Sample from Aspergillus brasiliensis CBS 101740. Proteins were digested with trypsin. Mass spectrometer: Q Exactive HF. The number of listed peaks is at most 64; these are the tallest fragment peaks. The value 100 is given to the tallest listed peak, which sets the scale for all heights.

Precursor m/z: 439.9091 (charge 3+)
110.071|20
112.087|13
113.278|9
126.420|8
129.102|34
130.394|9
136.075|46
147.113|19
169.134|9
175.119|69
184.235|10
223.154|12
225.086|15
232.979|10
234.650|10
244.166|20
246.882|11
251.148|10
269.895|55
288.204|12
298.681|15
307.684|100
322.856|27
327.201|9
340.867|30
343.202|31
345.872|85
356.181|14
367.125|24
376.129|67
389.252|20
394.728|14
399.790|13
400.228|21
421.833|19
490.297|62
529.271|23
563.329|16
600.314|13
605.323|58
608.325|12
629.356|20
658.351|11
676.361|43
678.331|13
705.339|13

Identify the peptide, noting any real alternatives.
- RKDELADTTLR - firm, 99%

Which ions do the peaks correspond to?
112.087 -> Imm-R-NH3 | 175.119 -> y1 | 288.204 -> y2 | 389.252 -> y3 | 400.228 -> b3 | 490.297 -> y4 | 529.271 -> b4 | 605.323 -> y5 | 658.351 -> y6-H2O | 676.361 -> y6

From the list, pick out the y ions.
y1, y2, y3, y4, y5 and y6.

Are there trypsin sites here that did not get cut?
2 found, after R1 and K2.

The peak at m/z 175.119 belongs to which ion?
The peak at m/z 175.119 is assigned to y1, which represents the last residue (R), charge 1+.

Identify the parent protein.
Uncharacterized protein (ASPBRDRAFT_58241, A0A1L9U9G7), residues 30 to 40.